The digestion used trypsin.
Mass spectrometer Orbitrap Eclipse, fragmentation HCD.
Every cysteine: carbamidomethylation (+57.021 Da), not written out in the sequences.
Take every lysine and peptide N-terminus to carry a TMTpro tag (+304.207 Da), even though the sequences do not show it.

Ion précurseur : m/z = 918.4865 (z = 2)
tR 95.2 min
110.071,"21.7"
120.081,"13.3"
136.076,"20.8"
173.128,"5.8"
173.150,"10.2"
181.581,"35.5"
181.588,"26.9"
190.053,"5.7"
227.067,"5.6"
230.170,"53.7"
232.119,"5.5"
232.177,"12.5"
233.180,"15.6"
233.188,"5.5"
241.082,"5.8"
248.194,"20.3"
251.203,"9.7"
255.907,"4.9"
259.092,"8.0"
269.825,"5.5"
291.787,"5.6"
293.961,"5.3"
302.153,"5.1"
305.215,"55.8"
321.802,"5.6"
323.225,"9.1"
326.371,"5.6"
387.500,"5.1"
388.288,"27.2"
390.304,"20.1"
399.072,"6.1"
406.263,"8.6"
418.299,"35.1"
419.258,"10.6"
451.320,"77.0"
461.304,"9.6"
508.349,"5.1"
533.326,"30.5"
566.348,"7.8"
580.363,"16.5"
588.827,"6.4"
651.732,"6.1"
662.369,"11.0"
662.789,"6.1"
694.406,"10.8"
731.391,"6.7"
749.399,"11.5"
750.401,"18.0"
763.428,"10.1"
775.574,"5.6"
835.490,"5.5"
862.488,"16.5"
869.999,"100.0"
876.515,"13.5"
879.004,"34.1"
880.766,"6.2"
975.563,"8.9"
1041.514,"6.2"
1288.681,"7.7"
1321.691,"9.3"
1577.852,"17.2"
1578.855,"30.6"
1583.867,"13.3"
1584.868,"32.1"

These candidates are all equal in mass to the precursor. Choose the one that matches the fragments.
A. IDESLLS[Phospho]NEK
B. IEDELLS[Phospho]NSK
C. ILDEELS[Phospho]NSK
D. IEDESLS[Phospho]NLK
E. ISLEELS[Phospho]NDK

Pick A, IDESLLS[Phospho]NEK. A count of matched b and y ions gives 9 for A, 3 for B, 2 for C, 3 for D and 4 for E.

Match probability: 0.99
Annotated peaks:
y1 451.32
y2 580.36
y3 694.41
b1 418.30
b2 533.33
b3 662.37
b4 749.40
b5 862.49
b6 975.56
y4-98 763.43
y5-98 876.52
b4-18 731.39
a1 390.30
whole tag 305.22